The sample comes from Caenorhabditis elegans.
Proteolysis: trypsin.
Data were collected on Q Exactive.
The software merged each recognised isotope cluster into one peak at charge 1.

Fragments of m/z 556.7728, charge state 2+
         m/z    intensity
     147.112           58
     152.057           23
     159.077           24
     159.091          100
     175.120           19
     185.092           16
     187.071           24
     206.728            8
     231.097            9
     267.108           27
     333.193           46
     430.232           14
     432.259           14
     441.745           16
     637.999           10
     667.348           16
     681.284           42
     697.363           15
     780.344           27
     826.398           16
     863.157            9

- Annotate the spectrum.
  147.112,y1
333.193,y2
432.259,y3
267.108,b2
681.284,b6
780.344,b7
159.077,EG-CO internal
187.071,EG internal
159.091,imm(W)

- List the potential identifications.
  1) HEEGIDVWK (high)